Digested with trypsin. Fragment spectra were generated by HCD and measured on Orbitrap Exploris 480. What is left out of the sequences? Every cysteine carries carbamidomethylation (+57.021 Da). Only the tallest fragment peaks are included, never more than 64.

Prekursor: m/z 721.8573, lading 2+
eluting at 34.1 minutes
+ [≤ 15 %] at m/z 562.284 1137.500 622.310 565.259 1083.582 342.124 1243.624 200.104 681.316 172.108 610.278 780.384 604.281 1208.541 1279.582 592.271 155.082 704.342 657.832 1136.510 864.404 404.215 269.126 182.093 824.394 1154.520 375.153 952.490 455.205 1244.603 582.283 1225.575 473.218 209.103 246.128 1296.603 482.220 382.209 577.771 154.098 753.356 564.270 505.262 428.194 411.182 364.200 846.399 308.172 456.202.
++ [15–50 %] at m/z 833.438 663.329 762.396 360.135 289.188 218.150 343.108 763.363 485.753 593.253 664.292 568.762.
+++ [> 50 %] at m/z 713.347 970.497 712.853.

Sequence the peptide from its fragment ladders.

The precursor ion at m/z 721.8573 carries charge 2+, so its neutral mass is 1441.700 Da.

From the C-terminus, the y series, with water plus one proton (19.018) as its origin:
y2 218.150: +199.132 = possibly A + K
y3 289.188: +71.038 = A
y4 404.215: +115.027 = D
y5 505.262: +101.047 = T
y6 562.284: +57.022 = G
y7 663.329: +101.045 = T
y8 762.396: +99.067 = V
y9 833.438: +71.042 = A
y10 970.497: +137.059 = H
y11 1083.582: +113.085 = L/I
y12 1243.624: +160.042 = C(+57.02)
What is left from the last y ion to MH+: 199.08 = possibly A + Q

b ions: N-terminus first, starting mass one proton (1.007):
b2 200.104: +199.097 = possibly A + Q
b3 360.135: +160.031 = C(+57.02)
b4 473.218: +113.083 = L/I
b5 610.278: +137.060 = H
b6 681.316: +71.038 = A
b7 780.384: +99.068 = V
b ion 1154.520: +374.136 = a gap that this step does not resolve
b ion 1225.575: +71.055 = A
b ion 1296.603: +71.028 = A
From the last b ion to the whole peptide (MH+, less water): 128.09 = K

So far the sequence reads (199.097 Da)CLHAVTGTDAAK, with masses in place of the unread parts. L is written for L/I.

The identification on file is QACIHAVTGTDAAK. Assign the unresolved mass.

QA weighs 199.096, for the gap of 199.097.
Calculated mass 1441.698 Da; observed 1441.700 Da.

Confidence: 0.99
Fragment ions: a2 at 172.11; b2-18 at 182.09; b2 at 200.10; HA internal at 209.10; y2 at 218.15; y3 at 289.19; HAV internal at 308.17; b3-18 at 342.12; b3-17 at 343.11; b3 at 360.14; TGTD internal at 375.15; y4 at 404.22; CIH internal at 411.18; b4-18 at 455.21; b4 at 473.22; ACIH internal at 482.22; y10^2 at 485.75; y5 at 505.26; y6 at 562.28; b11-18^2 at 568.76; b11^2 at 577.77; a5 at 582.28; b5-18 at 592.27; b5-17 at 593.25; b12-18^2 at 604.28; b5 at 610.28; y12^2 at 622.31; y13^2 at 657.83; y7 at 663.33; b6-17 at 664.29; b6 at 681.32; p-18^2 at 712.85; p-17^2 at 713.35; y8 at 762.40; b7-17 at 763.36; b7 at 780.38; y9 at 833.44; b8-17 at 864.40; y10-18 at 952.49; y10 at 970.50; y11 at 1083.58; b11-18 at 1136.51; b11-17 at 1137.50; b11 at 1154.52; b12-17 at 1208.54; b12 at 1225.58; y12 at 1243.62; b13-17 at 1279.58; b13 at 1296.60